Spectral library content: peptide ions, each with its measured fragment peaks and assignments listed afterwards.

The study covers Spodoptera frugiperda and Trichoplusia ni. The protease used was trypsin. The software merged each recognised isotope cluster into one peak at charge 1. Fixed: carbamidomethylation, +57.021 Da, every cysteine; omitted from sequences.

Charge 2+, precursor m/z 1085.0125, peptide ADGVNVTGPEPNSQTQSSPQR
129.1025|8.3 [GV-CO internal]
157.0973|3.5 [GV internal]
175.1189|9.8 [y1]
186.1238|8.7 [VN-CO internal]
187.0714|3.1 [b2]
214.1187|12.9 [VN internal]
226.1184|3.4 [PQ internal]
227.1027|5.7 [PE internal]
244.0928|12.5 [b3]
271.1401|10.7 [GVN internal]
272.1208|3.6
284.1248|3.7 [GPE internal]
297.1555|17.2
298.1380|6.8
315.1660|15.9 [a4]
325.1508|3.6 [b4-H2O]
342.2140|3.2
343.1611|7.7 [b4]
370.2090|6.7 [GVNV internal]
383.2036|3.6 [y3-NH3]
385.1725|3.9 [TGPE internal]
386.1673|5.8 [DGVN internal]
394.1709|4.0
397.2073|5.0
400.2303|24.7 [y3]
412.1825|10.4
439.1934|2.8 [b5-H2O]
440.1743|10.4 [b5-NH3]
457.2021|11.3 [b5]
485.2361|6.4
487.2631|11.2 [y4]
493.2401|4.2
511.2525|10.4
528.2809|6.2 [a6]
539.2453|8.1 [b6-NH3]
541.2286|2.8
556.2732|11.1 [b6]
574.2943|13.4 [y5]
622.2827|3.2
639.3109|3.3 [b7-H2O]
640.2978|6.5 [b7-NH3]
657.3182|4.4 [b7]
697.3253|2.9
702.3553|6.5 [y6]
714.3420|3.0 [b8]
803.4003|13.6 [y7]
931.4576|7.0 [y8]
1018.4905|13.1 [y9]
1067.4829|2.8
1132.5364|4.5 [y10]
1211.5687|3.1 [y11-H2O]
1212.5637|6.9 [y11-NH3]
1229.5862|100.0 [y11]
1358.6331|4.8 [y12]
1438.6665|4.1 [y13-NH3]
1455.6803|51.0 [y13]
1495.6862|2.7 [y14-NH3]
1496.6776|3.0 [y14-NH3 M+1]
1512.7043|81.7 [y14]
1569.7218|3.9
1595.7217|7.4 [b16]
1613.7504|67.7 [y15]
1712.8291|7.5 [y16]
1826.8575|5.4 [y17]
Reliability: 0.99

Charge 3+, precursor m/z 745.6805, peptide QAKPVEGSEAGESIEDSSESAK
129.0658|7.5 [AG internal]
129.1023|42.0 [y1-H2O]
130.0498|6.9
130.0860|6.7 [y1-NH3]
147.1128|15.5 [y1]
155.0812|5.9
159.0767|5.8 [SA internal]
169.1336|14.2 [PV-CO internal]
172.1080|6.6 [a2]
173.1285|28.3
175.1190|13.5
182.0925|6.9 [b2-H2O]
187.0713|21.9 [EG internal]
197.1286|8.6 [PV internal]
199.0713|19.5 [SE-H2O internal]
200.1025|6.9 [b2]
201.1232|9.0 [y2-NH3]
217.0817|13.6 [SE internal]
218.1496|8.9 [y2]
256.0928|20.0 [EGS-H2O internal]
258.1084|9.0 [EAG internal]
274.1037|13.2 [EGS internal]
305.1818|29.5 [y3]
310.1868|7.1 [b3-H2O]
326.1707|11.6 [PVE internal]
345.1407|5.9 [GSEA internal]
383.1913|7.4 [PVEG internal]
402.1789|6.1
416.2122|6.9 [y4-H2O]
434.2230|11.2 [y4]
445.7222|6.9
507.2921|8.6 [b5-NH3]
516.2563|10.5
521.2545|15.5 [y5]
599.2696|6.4 [PVEGSE internal]
608.2862|40.7 [y6]
636.3410|7.2 [b6-NH3]
693.3668|6.7
723.3147|49.8 [y7]
729.3674|7.8
762.3765|6.4
780.3977|7.6 [b8-NH3]
797.4062|11.0 [b8]
834.3463|21.7 [y8-H2O]
852.3568|100.0 [y8]
880.4507|7.8
891.4328|11.6
908.4465|28.9 [b9-H2O]
909.4365|13.8 [b9-NH3]
926.4593|26.7 [b9]
965.4426|37.6 [y9]
979.4842|16.8 [b10-H2O]
997.4935|14.8 [b10]
1036.4926|11.2
1036.5023|8.1 [b11-H2O]
1052.4729|54.8 [y10]
1054.4993|11.6
1165.5488|7.1 [b12-H2O]
1181.5193|9.1 [y11]
1234.5675|9.1
1238.5405|16.7 [y12]
1252.5804|14.0 [b13-H2O]
1309.5787|7.7 [y13]
2137.1577|57.9
Reliability: 0.99

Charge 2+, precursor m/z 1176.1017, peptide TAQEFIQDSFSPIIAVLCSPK
110.0713|9.7
120.0809|50.7 [immonium F]
129.0650|8.9
129.1023|10.7 [y1-H2O]
136.0755|39.1
145.0967|27.2 [a2]
147.1128|34.6 [y1]
173.0921|34.8 [b2]
174.0547|9.8
175.1190|28.0
183.0558|8.3
183.1490|26.7 [PI-CO internal]
200.1025|30.8 [AQ internal]
211.1444|34.2 [PI internal]
213.0868|8.4
233.1647|13.2
241.0820|10.4
242.1500|8.0 [IQ internal]
244.0925|9.9 [QD internal]
244.1655|64.4 [y2]
253.1301|11.9
258.1083|100.0 [QE internal]
277.1185|34.3 [EF internal]
283.1420|11.4 [b3-H2O]
294.1806|46.4
301.1519|47.9 [b3]
315.2022|15.1
318.1812|10.1
324.2267|14.1 [PII internal]
329.1448|12.2 [AQE internal]
331.1976|42.9 [y3]
336.1930|10.9
357.1773|10.0 [IQD internal]
360.1555|12.8
372.1890|10.7
388.1526|12.9
403.1985|9.4
405.1786|64.9 [QEF internal]
412.1830|16.0 [b4-H2O]
430.1912|92.6 [b4]
448.2180|10.7
449.2747|12.7
473.2350|11.6
482.3044|20.6
491.2280|31.7 [y4]
532.2430|15.9
542.2222|8.7
549.2662|8.0 [a5]
559.2465|23.0 [b5-H2O]
577.2626|53.3 [b5]
604.3118|98.2 [y5]
703.3828|33.4 [y6]
774.4158|84.7 [y7]
887.5091|16.7 [y8]
1097.6436|92.5 [y10]
1184.6658|50.7 [y11]
1331.7408|24.2 [y12]
1418.7749|31.6 [y13]
1533.7684|11.7
1534.8069|37.8
1644.8324|13.5 [y15-NH3]
1646.7942|10.5
1661.8511|53.8 [y15]
1775.9464|10.8
Reliability: 0.99

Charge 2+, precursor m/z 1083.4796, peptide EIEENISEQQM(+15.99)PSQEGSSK
127.0390|4.8
129.1023|5.0 [y1-H2O]
138.0550|5.3
145.0495|5.3
147.1129|4.8 [y1]
163.0602|6.0
197.1285|13.0
200.1392|5.9 [NI-CO internal]
204.0865|6.3
215.1390|23.6 [a2]
225.1233|14.1 [b2-H2O]
226.0821|4.1 [EN-H2O internal]
228.1343|4.4 [NI internal]
234.1448|9.4 [y2]
241.0817|14.2 [EE-H2O internal]
243.1339|14.0 [b2]
244.0929|10.5 [EN internal]
259.0926|19.6 [EE internal]
321.1768|6.3 [y3]
354.1658|14.6 [b3-H2O]
355.1249|18.3 [EEN-H2O internal]
357.1757|5.0 [ENI internal]
372.1766|10.0 [b3]
373.1356|20.5 [EEN internal]
378.1983|26.8 [y4]
423.1860|4.5
440.2126|4.4
441.1980|4.1
442.1938|6.2 [PSQE internal]
468.2089|5.2
469.1956|4.1
483.2100|5.5 [b4-H2O]
486.2190|7.1 [IEEN internal]
489.2314|5.7 [y5-H2O]
501.2206|4.5 [b4]
507.2412|17.1 [y5]
570.2402|4.8
597.2519|5.8 [b5-H2O]
598.2385|6.1 [b5-NH3]
615.2611|11.5 [b5]
618.2738|6.8 [y6-NH3]
620.2321|4.3
635.2987|7.1 [y6]
710.3298|14.9 [b6-H2O]
722.3308|7.2 [y7]
728.3455|8.7 [b6]
801.3688|12.4 [y8-H2O]
819.3835|100.0 [y8]
902.4200|16.6 [y9-CH4SO]
966.4183|15.7 [y9]
1013.4545|8.6
1030.4792|4.6 [y10-CH4SO]
1077.4542|6.4 [y10-NH3]
1094.4783|4.7 [y10]
1141.5116|10.2
1158.5410|4.3 [y11-CH4SO]
1205.5096|6.4 [y11-NH3]
1287.5778|6.5 [y12-CH4SO]
1351.5785|5.8 [y12]
1357.5883|4.0
1374.6147|24.8 [y13-CH4SO]
1421.5922|3.9 [y13-NH3]
1438.6093|21.2 [y13]
1487.7006|4.2 [y14-CH4SO]
Reliability: 0.99

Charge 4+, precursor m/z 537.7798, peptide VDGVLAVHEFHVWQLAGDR
110.0714|99.6 [immonium H]
120.0808|70.4 [immonium F]
129.1022|66.3
130.0861|16.9
136.0755|37.6
138.1275|46.9
143.1174|14.0
147.1124|35.5
159.0914|26.3 [immonium W]
169.0969|32.7
173.0556|12.4 [DG internal]
173.1281|21.9
175.1187|69.2 [y1]
178.0608|12.7
183.1489|16.5
185.1281|13.1 [LA internal]
187.1074|33.8 [a2]
187.1438|18.4
189.0764|16.1
201.1233|13.8
215.1024|25.0 [b2]
215.1376|12.5
217.0715|31.2
237.1354|13.3 [VH internal]
244.1291|14.5 [a3]
249.0974|30.3 [HE-H2O internal]
249.1232|15.0
261.1558|16.2
267.1083|23.2 [HE internal]
270.1804|16.2 [GVL internal]
272.1230|50.1 [b3]
272.1700|21.8
320.1340|22.2
320.1702|18.6
347.1638|22.8 [y3]
385.2556|20.3
396.1648|13.0 [HEF-H2O internal]
414.1728|13.1 [HEF internal]
418.2027|33.8 [y4]
437.2133|17.8 [AVHE internal]
439.3170|19.6
445.1818|33.4
498.3393|22.0
531.2867|48.3 [y5]
543.3604|19.1
611.4243|26.0
642.3213|17.0 [y6-NH3]
642.4297|15.8
659.3454|38.7 [y6]
726.4468|39.3
826.5565|13.0
839.5302|15.0
845.4241|100.0 [y7]
944.4936|39.2 [y8]
990.5131|13.9
1055.6039|67.4
1073.6355|37.1
1077.5414|15.6
1081.5520|30.0 [y9]
1228.6180|41.7 [y10]
1494.7181|61.2 [y12]
1593.7887|25.9 [y13]
1664.8269|23.4 [y14]
1777.9207|13.7 [y15]
Reliability: 0.99